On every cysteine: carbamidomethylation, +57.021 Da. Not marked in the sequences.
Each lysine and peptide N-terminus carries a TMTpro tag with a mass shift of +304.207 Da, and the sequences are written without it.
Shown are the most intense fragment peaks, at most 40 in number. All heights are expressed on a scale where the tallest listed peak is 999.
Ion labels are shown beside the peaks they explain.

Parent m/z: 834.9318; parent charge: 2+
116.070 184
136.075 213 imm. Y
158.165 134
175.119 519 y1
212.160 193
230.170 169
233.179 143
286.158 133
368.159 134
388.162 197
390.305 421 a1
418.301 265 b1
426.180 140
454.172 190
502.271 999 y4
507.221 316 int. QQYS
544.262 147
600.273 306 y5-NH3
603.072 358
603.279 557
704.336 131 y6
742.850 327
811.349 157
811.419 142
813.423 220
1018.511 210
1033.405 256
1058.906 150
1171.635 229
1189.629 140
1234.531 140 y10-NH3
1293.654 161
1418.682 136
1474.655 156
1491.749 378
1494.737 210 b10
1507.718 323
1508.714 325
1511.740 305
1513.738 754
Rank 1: IQQQYSDVNNR (very low)
Observed mass: 1667.849 Da

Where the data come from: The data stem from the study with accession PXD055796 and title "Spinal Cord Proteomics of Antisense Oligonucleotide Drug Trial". The sample was prepared from Homo sapiens. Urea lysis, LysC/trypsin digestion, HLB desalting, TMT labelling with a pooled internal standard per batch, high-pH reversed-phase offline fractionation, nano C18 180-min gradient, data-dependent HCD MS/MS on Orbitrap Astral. Sample details: run type: fraction series; material: spinal cord tissue; extract: high-pH reversed-phase peptide fraction; fraction: 62. Proteolysis was carried out with trypsin. Fragmentation was carried out by HCD, with Orbitrap Astral as the instrument.